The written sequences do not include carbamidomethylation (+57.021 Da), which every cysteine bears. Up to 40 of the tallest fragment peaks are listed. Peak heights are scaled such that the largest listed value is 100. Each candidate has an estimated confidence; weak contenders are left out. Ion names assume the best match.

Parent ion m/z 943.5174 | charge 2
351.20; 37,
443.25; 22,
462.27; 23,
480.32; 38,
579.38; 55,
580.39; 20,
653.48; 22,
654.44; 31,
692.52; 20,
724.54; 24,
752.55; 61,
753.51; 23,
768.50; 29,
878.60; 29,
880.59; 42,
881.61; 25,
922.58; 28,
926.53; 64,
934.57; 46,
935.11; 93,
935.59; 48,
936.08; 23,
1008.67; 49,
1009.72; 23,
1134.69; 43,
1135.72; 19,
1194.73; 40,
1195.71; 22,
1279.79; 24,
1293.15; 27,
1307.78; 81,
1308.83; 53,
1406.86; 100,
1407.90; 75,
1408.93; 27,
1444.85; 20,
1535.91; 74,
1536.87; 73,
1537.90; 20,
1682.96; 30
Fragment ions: {"b12": 1406.86, "b11": 1307.78, "b12 iso1": 1407.90, "b13": 1535.91, "b13 iso1": 1536.87, "b7": 752.55, "y5": 579.38, "b11 iso1": 1308.83, "b9": 1008.67, "precursor-H2O^2": 934.57, "y9": 1134.69, "b8": 880.59, "b10": 1194.73, "y4": 480.32, "y3": 351.20, "b11^2": 654.44, "b14": 1682.96, "b13^2": 768.50, "y7": 878.60, "b8 iso1": 881.61, "a11": 1279.79, "a7": 724.54, "y4-H2O": 462.27, "b7 iso1": 753.51, "b9 iso1": 1009.72, "b6": 653.48, "b4": 443.25, "b10 iso1": 1195.71, "y6": 692.52, "y5 iso1": 580.39, "y9 iso1": 1135.72}
Match: RTGQPLVQQWIVEFGK
Conf.: 99%
Next best: none close
Mods: none
Elemental formula: C87H136N24O23
Theoretical neutral mass: 1885.0210 Da
Matched intensity: 78%
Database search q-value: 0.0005
Neutral mass: 1885.020 Da

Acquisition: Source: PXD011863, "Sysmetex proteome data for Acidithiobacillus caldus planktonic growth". Sample organism: Acidithiobacillus caldus. Recorded for this sample: material: planktonic cells. Enzymatic digestion was performed using trypsin. What were the spectra measured on? LTQ Orbitrap Elite. Expect fragment mass errors of up to 0.5 m/z.